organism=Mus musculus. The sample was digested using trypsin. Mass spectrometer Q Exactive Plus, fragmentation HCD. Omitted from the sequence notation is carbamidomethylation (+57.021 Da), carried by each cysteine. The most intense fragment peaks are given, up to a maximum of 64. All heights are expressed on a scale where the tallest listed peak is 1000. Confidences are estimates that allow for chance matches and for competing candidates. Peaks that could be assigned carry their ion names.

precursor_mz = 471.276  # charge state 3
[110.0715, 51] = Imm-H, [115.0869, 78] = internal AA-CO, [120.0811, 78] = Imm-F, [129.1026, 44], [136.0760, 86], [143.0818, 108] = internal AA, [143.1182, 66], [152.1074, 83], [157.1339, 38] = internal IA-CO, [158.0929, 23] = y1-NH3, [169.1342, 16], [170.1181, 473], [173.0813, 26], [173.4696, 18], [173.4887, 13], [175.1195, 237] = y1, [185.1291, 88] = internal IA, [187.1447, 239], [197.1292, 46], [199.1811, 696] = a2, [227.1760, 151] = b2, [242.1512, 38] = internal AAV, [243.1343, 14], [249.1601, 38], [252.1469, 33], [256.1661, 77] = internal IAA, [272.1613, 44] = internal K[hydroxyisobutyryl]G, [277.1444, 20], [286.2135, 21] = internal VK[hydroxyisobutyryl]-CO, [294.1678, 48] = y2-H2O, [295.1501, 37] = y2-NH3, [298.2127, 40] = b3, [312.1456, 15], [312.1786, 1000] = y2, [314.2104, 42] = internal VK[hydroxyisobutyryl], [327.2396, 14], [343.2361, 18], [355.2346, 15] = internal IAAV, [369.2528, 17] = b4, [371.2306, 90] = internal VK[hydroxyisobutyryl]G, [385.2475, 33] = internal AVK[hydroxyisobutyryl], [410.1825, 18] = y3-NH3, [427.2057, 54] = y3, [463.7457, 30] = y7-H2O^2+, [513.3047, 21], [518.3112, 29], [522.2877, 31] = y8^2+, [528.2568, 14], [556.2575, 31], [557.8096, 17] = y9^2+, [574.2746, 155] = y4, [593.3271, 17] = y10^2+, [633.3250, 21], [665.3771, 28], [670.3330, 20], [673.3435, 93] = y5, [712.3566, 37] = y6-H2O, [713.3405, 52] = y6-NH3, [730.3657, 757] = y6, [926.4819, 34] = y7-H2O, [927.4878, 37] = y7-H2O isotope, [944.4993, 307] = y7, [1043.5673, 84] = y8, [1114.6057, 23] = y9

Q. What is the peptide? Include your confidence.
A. LIAAVK[hydroxyisobutyryl]GVFDHR (0.90)

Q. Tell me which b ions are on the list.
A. b2, b3 and b4.